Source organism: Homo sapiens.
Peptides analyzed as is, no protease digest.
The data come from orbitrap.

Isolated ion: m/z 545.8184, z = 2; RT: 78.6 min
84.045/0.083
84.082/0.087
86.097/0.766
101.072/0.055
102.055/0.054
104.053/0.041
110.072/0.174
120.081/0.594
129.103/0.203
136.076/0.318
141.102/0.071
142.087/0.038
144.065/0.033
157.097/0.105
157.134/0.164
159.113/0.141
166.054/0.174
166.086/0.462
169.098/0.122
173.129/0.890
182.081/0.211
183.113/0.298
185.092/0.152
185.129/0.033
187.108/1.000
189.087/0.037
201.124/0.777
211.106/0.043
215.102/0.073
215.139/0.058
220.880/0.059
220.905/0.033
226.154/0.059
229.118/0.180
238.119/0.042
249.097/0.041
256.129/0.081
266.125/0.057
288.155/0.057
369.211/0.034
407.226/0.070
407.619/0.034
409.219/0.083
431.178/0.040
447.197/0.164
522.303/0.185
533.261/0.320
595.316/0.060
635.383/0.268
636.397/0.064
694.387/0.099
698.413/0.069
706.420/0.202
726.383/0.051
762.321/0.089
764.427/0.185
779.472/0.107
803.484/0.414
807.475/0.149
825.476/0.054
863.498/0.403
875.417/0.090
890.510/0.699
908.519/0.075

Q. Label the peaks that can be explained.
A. immonium L/I = 86.097 | immonium F = 120.081 | internal PA-CO = 141.102 | internal SP-CO = 157.097 | internal AL-CO = 157.134 | internal VS-CO = 159.113 | y1 = 166.086 | internal PA = 169.098 | a2 = 173.129 | b2-H2O = 183.113 | internal SP = 185.092 | internal AL = 185.129 | internal VS = 187.108 | b2 = 201.124 | internal SPA-H2O = 238.119 | internal SPA = 256.129 | b3 = 288.155 | internal SPAL = 369.211 | y3 = 409.219 | y4 = 522.303 | y5 = 635.383 | y6 = 706.420 | y7 = 803.484 | y8 = 890.510 | b9-NH3 = 908.519

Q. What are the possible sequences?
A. TVSPALISRF [99%]

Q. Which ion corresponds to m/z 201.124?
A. m/z 201.124 = b2; the first 2 residues (TV), charge 1+.